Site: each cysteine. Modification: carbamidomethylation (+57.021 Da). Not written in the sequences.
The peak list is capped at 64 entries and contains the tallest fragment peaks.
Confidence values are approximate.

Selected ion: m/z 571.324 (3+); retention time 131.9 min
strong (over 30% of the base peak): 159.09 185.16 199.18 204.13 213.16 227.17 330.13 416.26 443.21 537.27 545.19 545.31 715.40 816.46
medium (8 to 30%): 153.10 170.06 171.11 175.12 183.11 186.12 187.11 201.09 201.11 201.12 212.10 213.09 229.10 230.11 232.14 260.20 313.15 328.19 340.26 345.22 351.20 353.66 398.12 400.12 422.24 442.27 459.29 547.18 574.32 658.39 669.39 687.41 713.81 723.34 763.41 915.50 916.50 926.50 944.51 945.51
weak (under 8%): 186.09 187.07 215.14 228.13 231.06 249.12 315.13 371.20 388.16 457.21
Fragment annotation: 171.11 is GL internal, 175.12 is y1, 185.16 is LV-CO internal, 199.18 is a2, 201.09 is EA internal, 212.10 is QT-H2O internal, 213.16 is LV internal, 227.17 is b2, 228.13 is VQ internal, 230.11 is QT internal, 231.06 is DD internal, 232.14 is y2, 330.13 is VDD internal, 340.26 is b3, 345.22 is y3, 371.20 is GLEA internal, 416.26 is y4, 443.21 is LVDD internal, 545.31 is y5, 658.39 is y6, 669.39 is b6, 715.40 is y7, 816.46 is y8, 926.50 is y9-H2O, 944.51 is y9, 945.51 is y9 M+1
Suggested sequence: LLLVDDVQTGLEALGR, 99%
Formula: C75H130N20O25 | Calculated mass: 1710.9516 Da | Matched intensity: 59% | Cleavages seen: 12 of 15 | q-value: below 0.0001 | Protein: UDP-N-acetylmuramoyl-tripeptide--D-alanyl-D-alanine ligase (murF, Q5LU75) | Organism: Ruegeria pomeroyi | Precursor neutral mass: 1710.950 Da

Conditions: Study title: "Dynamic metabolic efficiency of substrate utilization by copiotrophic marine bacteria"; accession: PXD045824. The study covers Alteromonas macleodii and Ruegeria pomeroyi DSS-3. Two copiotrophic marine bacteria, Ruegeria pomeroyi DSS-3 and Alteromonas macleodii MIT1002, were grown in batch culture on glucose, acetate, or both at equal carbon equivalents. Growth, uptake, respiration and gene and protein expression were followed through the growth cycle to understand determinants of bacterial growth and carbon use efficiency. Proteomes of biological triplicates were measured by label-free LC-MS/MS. Sample conditions: strain: DSS-3; material: cells; medium: acetate. The enzyme used for digestion was trypsin. Instrument = Orbitrap Fusion.